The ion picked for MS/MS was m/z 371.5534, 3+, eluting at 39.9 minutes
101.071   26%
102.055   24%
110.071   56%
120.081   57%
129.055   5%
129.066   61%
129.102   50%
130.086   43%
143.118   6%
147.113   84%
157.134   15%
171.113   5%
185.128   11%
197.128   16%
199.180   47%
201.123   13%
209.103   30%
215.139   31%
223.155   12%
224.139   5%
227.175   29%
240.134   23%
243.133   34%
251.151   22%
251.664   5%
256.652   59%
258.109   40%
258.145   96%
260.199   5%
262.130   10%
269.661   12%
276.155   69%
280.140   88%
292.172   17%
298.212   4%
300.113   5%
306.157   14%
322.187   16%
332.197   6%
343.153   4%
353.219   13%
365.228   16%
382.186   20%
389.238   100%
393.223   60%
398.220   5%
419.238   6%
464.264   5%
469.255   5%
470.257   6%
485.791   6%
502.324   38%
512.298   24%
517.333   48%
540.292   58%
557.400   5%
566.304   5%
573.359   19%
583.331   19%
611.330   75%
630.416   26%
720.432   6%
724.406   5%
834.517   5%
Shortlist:
- AAHLFALLEK (near certain, 99%)
Modifications: none
Formula: C53H85N13O13
Theoretical neutral mass: 1111.6390 Da
Precursor error: -0.5 ppm
Matched intensity: 74%
Backbone bonds with an ion: 8 of 9
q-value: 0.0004
Measured neutral mass: 1111.638 Da
Termini: one end was not made by the enzyme
What each peak is:
ion	m/z
y3	389.238
y2-H2O	258.145
b3	280.140
y1	147.113
b6	611.330
y2	276.155
b4	393.223
b5	540.292
imm F	120.081
imm H	110.071
y1-H2O	129.102
internal-LL-CO	199.180
y1-NH3	130.086
y4	502.324
internal-LE	243.133
internal-LE-CO	215.139
internal-AH	209.103
internal-LL	227.175
y9-H2O++	512.298
imm E	102.055
internal-HL	251.151
y5	573.359
a6	583.331
internal-AHL	322.187
a4	365.228
internal-AL-CO	157.134
internal-HL-CO	223.155
internal-AL	185.128
b3-H2O	262.130
internal-LFA	332.197
y8++	485.791
y6	720.432
y4++	251.664
internal-AHLF	469.255
internal-HLF	398.220
b7	724.406
internal-ALL	298.212

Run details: Experimental condition: run type: standard; material: synthetic tryptic peptide pool. Instrument: Orbitrap Fusion ETD, HCD. The sample consists of synthetic peptides.